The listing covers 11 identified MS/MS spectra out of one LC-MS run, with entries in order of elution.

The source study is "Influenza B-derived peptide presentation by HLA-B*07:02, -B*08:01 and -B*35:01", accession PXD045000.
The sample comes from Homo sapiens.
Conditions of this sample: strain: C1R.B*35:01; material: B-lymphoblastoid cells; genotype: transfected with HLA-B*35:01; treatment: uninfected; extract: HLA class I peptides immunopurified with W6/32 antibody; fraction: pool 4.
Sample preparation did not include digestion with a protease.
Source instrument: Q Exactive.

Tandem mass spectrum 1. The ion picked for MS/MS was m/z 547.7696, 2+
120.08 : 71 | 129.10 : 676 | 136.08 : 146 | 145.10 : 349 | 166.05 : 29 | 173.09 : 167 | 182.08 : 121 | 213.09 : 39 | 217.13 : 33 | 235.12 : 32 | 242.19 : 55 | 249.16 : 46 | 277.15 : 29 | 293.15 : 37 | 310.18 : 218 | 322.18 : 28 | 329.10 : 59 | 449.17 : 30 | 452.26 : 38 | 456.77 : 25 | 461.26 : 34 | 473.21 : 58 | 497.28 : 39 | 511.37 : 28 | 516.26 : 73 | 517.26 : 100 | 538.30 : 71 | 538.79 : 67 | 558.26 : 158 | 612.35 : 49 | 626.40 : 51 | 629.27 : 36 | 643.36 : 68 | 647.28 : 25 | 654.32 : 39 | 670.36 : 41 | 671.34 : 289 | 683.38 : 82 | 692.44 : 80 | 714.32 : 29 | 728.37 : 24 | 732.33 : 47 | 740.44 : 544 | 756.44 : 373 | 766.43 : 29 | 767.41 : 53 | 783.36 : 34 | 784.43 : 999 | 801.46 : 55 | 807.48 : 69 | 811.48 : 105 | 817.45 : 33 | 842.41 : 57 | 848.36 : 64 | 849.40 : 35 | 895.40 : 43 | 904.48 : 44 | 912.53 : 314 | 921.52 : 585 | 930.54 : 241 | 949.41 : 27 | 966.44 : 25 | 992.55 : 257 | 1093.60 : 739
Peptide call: KAYLDHNSF
Estimated confidence: good, 90%
Fragment annotation:
m/z 120.08: imm. F
m/z 136.08: imm. Y
m/z 714.32: y6-H2O
m/z 728.37: b6
m/z 732.33: y6
m/z 842.41: b7
m/z 895.40: y7
m/z 949.41: y8-NH3
m/z 966.44: y8
Probably mixed in: TANDRILKY, 2+, precursor 547.31. Ions: b2 173.09, y1 182.08, y2 310.18, b5 558.26, b6 671.34, y5 692.44, b7 784.43, b8 912.53, y7 921.52, y8 992.55

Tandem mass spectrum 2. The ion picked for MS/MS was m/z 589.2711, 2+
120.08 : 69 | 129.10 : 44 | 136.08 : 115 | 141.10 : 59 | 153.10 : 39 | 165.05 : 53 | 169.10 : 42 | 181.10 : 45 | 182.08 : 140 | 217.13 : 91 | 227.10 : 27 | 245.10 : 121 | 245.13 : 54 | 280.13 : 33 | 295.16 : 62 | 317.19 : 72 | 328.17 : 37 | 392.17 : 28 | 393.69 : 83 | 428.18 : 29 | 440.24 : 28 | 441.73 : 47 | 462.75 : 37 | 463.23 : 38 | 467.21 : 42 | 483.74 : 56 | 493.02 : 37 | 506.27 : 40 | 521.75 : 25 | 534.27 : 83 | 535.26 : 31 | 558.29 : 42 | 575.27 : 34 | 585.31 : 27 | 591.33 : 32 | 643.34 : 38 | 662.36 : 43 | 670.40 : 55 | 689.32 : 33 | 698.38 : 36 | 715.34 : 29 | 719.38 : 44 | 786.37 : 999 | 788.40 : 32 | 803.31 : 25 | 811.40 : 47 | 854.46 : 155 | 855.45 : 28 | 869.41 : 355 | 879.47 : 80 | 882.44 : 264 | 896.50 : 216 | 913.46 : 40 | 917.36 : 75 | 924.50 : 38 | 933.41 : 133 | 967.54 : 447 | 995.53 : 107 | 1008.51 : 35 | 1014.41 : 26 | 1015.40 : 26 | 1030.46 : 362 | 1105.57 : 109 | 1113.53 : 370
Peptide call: FPM[+15.9949]PNEEARA
Estimated confidence: firm, 99%
Fragment annotation:
m/z 120.08: imm. F
m/z 217.13: a2
m/z 245.13: b2
m/z 317.19: y3
m/z 328.17: b3-CH4SO
m/z 392.17: b3
m/z 393.69: y7^2+
m/z 467.21: y8^2+
m/z 575.27: y5
m/z 689.32: y6
m/z 786.37: y7
m/z 869.41: y8-CH4SO
m/z 933.41: y8
m/z 1030.46: y9
Probably mixed in: APEHVKGYIY, 2+, precursor 588.81. Ions: b2 169.10, y1 182.08, y2 295.16, b5 534.27, y5 643.34, b6 662.36, b7 719.38, y7 879.47, b8 882.44, b9 995.53, y8 1008.51

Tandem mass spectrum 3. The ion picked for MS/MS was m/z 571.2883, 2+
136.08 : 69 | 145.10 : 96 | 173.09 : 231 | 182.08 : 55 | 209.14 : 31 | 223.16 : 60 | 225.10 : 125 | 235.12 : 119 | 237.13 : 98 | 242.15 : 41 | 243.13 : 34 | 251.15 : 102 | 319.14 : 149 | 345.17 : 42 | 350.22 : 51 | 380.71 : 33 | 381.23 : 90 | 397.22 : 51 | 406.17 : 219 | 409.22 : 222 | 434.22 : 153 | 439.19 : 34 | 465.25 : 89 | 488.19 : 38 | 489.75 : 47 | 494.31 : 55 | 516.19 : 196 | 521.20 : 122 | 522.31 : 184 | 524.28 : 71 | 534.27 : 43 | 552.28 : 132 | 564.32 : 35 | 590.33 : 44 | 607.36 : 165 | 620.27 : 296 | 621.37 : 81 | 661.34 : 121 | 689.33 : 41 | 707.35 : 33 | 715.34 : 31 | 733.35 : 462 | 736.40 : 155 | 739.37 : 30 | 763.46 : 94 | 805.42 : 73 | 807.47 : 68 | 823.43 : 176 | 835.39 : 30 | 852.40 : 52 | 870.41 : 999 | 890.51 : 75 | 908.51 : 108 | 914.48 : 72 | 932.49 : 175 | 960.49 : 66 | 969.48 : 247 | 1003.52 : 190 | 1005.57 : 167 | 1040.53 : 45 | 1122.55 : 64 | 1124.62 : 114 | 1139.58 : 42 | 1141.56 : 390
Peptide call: TAVHLVDSHY
Estimated confidence: firm, 99%
Fragment annotation:
m/z 136.08: imm. Y
m/z 145.10: a2
m/z 173.09: b2
m/z 182.08: y1
m/z 209.14: int. VH-CO
m/z 223.16: int. HL-CO
m/z 225.10: int. SH
m/z 237.13: int. VH
m/z 251.15: int. HL
m/z 319.14: y2
m/z 350.22: int. VHL
m/z 381.23: a4
m/z 406.17: y3
m/z 409.22: b4
m/z 439.19: int. VDSH
m/z 465.25: int. HLVD
m/z 521.20: y4
m/z 522.31: b5
m/z 620.27: y5
m/z 621.37: b6
m/z 715.34: y6-H2O
m/z 733.35: y6
m/z 736.40: b7
m/z 805.42: b8-H2O
m/z 823.43: b8
m/z 852.40: y7-H2O
m/z 870.41: y7
m/z 932.49: a9
m/z 960.49: b9
m/z 969.48: y8
m/z 1141.56: precursor

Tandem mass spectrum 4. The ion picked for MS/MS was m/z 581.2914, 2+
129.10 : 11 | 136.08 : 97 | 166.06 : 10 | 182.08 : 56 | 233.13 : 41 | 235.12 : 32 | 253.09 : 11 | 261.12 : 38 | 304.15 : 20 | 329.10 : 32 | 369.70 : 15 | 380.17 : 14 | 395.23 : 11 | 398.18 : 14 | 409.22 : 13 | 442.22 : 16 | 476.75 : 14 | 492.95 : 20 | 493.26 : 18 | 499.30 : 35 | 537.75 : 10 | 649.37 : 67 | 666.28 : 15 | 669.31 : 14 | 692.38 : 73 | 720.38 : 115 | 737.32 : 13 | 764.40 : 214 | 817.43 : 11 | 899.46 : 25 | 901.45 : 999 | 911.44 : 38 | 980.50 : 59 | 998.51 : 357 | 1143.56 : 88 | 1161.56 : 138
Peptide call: YPHDRPTLY
Estimated confidence: firm, 99%
Fragment annotation:
m/z 136.08: imm. Y
m/z 182.08: y1
m/z 233.13: a2
m/z 235.12: int. PH
m/z 253.09: int. HD
m/z 261.12: b2
m/z 380.17: b3-H2O
m/z 398.18: b3
m/z 442.22: y7-H2O^2+
m/z 493.26: y4
m/z 649.37: y5
m/z 669.31: b5
m/z 764.40: y6
m/z 901.45: y7
m/z 980.50: b8
m/z 998.51: y8

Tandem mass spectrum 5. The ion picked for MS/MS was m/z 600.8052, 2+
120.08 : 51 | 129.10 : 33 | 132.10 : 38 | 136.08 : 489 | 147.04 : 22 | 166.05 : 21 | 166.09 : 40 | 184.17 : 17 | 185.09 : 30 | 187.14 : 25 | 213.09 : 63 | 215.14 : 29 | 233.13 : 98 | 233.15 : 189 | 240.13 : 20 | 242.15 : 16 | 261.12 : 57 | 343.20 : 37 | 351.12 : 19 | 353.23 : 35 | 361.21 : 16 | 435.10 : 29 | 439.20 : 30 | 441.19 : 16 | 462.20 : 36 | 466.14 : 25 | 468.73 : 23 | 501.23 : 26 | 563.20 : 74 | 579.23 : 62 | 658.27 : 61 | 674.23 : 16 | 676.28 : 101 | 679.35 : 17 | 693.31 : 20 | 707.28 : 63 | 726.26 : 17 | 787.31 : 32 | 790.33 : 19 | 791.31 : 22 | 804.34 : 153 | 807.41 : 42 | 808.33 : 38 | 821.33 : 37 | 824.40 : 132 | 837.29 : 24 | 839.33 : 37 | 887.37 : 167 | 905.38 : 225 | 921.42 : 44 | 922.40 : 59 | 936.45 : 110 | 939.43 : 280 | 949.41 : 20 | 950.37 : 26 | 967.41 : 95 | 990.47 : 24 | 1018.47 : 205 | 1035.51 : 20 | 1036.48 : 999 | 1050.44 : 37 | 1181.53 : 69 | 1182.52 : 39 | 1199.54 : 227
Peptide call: RPVPDNQEVF
Estimated confidence: good, 90%
Fragment annotation:
m/z 166.09: y1
m/z 353.23: b3
m/z 468.73: b8^2+
m/z 679.35: b6
m/z 807.41: b7
m/z 936.45: b8
m/z 1035.51: b9

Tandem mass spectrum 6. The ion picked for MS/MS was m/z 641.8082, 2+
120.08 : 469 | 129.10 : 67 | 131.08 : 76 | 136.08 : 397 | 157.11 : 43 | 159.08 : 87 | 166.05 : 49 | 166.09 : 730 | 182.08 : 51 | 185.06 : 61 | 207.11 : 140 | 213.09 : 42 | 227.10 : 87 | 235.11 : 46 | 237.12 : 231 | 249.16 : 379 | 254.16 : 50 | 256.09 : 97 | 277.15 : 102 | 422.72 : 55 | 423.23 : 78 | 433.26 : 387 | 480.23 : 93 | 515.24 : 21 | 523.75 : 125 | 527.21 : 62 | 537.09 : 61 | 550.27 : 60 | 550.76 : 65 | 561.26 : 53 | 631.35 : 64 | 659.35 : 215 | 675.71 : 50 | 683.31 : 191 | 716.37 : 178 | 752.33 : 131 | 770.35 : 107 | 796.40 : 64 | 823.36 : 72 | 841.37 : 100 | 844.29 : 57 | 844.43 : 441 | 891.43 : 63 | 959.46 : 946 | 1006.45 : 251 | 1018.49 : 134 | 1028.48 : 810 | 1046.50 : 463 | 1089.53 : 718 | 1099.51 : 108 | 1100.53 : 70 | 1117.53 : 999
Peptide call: YIRPEGQDSAF
Estimated confidence: firm, 99%
Fragment annotation:
m/z 131.08: int. SA-CO
m/z 136.08: imm. Y
m/z 159.08: int. SA
m/z 166.09: y1
m/z 227.10: int. PE
m/z 237.12: y2
m/z 249.16: a2
m/z 254.16: int. RP
m/z 277.15: b2
m/z 422.72: b7^2+
m/z 433.26: b3
m/z 480.23: b8^2+
m/z 515.24: b9-NH3^2+
m/z 523.75: b9^2+
m/z 527.21: int. PEGQD
m/z 631.35: a5
m/z 659.35: b5
m/z 716.37: b6
m/z 844.43: b7
m/z 959.46: b8
m/z 1006.45: y9
m/z 1028.48: b9-H2O
m/z 1046.50: b9
m/z 1089.53: a10
m/z 1099.51: b10-H2O
m/z 1117.53: b10

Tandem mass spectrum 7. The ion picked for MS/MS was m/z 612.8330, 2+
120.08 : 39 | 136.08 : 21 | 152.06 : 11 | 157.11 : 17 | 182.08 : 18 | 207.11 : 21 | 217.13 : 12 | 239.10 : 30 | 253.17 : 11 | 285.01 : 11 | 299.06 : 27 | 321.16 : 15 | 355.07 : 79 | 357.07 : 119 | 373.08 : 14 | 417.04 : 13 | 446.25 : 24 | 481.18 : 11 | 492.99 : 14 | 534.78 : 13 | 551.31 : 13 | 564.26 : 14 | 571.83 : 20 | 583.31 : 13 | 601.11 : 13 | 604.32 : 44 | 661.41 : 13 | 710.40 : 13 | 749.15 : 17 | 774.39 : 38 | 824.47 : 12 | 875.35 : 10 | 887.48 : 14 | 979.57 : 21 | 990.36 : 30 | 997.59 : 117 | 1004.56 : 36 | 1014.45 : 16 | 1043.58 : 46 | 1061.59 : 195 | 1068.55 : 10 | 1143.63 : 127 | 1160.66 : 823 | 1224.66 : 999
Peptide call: RPM[+15.9949]YPILRY
Estimated confidence: good, 90%
Fragment annotation:
m/z 136.08: imm. Y
m/z 182.08: y1
m/z 321.16: y2-NH3
m/z 534.78: y8^2+
m/z 564.26: b4
m/z 604.32: precursor-NH3^2+
m/z 661.41: y5
m/z 710.40: b6-CH4SO
m/z 774.39: b6
m/z 824.47: y6
m/z 887.48: b7
m/z 1004.56: y8-CH4SO
m/z 1043.58: b8
m/z 1068.55: y8
m/z 1224.66: precursor

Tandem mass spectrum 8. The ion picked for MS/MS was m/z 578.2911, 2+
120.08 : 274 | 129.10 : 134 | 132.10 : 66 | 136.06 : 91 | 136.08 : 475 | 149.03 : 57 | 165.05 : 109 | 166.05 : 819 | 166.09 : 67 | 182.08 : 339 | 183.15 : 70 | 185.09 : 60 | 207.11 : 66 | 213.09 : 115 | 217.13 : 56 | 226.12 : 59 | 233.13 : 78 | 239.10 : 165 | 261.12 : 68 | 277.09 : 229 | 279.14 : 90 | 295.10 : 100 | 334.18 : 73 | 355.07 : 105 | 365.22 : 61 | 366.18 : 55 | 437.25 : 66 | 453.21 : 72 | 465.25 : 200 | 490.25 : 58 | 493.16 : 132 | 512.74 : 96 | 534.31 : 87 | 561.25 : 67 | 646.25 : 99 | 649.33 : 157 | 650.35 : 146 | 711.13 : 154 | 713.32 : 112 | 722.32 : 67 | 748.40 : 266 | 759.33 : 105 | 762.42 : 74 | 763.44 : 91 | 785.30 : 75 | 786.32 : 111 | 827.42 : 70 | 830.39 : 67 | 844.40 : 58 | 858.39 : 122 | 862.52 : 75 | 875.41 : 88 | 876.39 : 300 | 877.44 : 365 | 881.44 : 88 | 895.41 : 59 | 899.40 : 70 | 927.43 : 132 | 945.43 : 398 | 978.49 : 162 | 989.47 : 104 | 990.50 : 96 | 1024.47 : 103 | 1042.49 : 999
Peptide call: IPSVLHDVEM[+15.9949]
Estimated confidence: firm, 99%
Fragment annotation:
m/z 166.05: y1
m/z 183.15: a2
m/z 277.09: y2-H2O
m/z 295.10: y2
m/z 366.18: int. LHD
m/z 437.25: int. SVLH
m/z 512.74: y9-H2O^2+
m/z 534.31: int. PSVLH
m/z 646.25: y5
m/z 649.33: int. PSVLHD
m/z 759.33: y6
m/z 762.42: b7
m/z 858.39: y7
m/z 927.43: y8-H2O
m/z 945.43: y8
m/z 978.49: y9-CH4SO
m/z 1024.47: y9-H2O
m/z 1042.49: y9

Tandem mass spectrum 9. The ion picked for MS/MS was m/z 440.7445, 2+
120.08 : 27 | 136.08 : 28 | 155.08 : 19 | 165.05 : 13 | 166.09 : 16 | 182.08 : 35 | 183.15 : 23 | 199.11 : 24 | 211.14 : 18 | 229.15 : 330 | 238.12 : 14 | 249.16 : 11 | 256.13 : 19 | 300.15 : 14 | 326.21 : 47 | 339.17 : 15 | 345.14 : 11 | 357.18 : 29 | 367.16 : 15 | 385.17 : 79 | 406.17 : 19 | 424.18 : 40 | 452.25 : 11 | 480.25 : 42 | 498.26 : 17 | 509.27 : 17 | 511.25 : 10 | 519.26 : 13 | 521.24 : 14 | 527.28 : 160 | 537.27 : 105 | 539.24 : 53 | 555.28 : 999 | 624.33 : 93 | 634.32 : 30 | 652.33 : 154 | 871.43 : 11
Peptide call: IPTGEGPPL
Estimated confidence: good, 90%
Also possible: LPQESPPL (speculative, 5%)
More than one sequence is compatible with the scan.
Fragment annotation, assuming the first:
m/z 155.08: int. GP
m/z 183.15: a2
m/z 199.11: int. PT
m/z 211.14: b2
m/z 229.15: y2
m/z 238.12: int. PTG-H2O
m/z 256.13: int. PTG
m/z 326.21: y3
m/z 345.14: int. TGEG
m/z 385.17: int. PTGE
m/z 480.25: b5-H2O
m/z 498.26: b5
m/z 527.28: a6
m/z 537.27: b6-H2O
m/z 539.24: int. PTGEGP
m/z 555.28: b6
m/z 624.33: a7
m/z 634.32: b7-H2O
m/z 652.33: b7

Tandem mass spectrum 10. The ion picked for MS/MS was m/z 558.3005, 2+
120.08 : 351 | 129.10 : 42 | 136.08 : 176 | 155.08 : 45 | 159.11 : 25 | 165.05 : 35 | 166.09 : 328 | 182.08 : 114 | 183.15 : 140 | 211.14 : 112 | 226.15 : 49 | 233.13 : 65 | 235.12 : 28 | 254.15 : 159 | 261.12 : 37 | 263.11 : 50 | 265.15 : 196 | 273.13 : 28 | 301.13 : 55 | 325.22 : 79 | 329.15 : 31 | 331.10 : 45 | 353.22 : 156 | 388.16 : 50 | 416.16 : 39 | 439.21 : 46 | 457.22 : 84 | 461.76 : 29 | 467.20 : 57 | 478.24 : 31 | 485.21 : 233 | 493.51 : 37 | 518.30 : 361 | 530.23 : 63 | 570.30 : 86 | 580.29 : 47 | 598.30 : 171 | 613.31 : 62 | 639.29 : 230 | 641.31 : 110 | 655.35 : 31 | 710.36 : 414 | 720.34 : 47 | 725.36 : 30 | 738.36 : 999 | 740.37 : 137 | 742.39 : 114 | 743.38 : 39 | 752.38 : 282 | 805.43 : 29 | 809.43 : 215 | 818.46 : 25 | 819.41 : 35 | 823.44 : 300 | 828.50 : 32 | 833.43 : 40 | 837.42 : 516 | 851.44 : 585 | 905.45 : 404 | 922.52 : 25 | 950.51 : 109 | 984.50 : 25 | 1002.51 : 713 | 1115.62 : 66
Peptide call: LPYSHPGVVF
Estimated confidence: firm, 99%
Fragment annotation:
m/z 136.08: imm. Y
m/z 155.08: int. PG
m/z 166.09: y1
m/z 183.15: a2
m/z 211.14: b2
m/z 233.13: int. PY-CO
m/z 235.12: int. HP
m/z 254.15: int. PGV
m/z 261.12: int. PY
m/z 265.15: y2
m/z 353.22: int. PGVV
m/z 388.16: int. YSH
m/z 485.21: int. PYSH
m/z 518.30: y5
m/z 570.30: a5
m/z 580.29: b5-H2O
m/z 598.30: b5
m/z 639.29: int. PYSHPG
m/z 655.35: y6
m/z 742.39: y7
m/z 752.38: b7
m/z 823.44: a8
m/z 833.43: b8-H2O
m/z 851.44: b8
m/z 905.45: y8
m/z 922.52: a9
m/z 950.51: b9
m/z 984.50: y9-H2O
m/z 1002.51: y9

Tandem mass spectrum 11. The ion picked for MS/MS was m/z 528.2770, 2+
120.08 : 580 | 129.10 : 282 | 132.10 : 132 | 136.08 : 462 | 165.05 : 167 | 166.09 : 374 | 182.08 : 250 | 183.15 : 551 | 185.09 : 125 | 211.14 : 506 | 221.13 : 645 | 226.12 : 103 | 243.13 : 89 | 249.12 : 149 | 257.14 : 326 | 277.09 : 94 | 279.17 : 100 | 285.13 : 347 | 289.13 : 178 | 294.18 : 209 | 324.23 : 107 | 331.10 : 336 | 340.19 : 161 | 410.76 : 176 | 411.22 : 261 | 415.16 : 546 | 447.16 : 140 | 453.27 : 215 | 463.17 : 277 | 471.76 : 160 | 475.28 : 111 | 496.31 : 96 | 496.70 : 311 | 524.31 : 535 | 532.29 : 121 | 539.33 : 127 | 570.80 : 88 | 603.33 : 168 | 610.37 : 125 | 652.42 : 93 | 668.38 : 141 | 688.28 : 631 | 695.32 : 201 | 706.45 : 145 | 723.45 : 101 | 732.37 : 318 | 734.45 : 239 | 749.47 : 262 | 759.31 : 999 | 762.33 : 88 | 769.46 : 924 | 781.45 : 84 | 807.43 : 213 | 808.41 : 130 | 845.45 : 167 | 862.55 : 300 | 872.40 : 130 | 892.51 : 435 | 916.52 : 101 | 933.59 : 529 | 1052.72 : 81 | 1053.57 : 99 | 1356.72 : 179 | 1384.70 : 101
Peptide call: TFEDVAVKF
Estimated confidence: good, 90%
Fragment annotation:
m/z 166.09: y1
m/z 221.13: a2
m/z 249.12: b2
m/z 294.18: y2
m/z 807.43: y7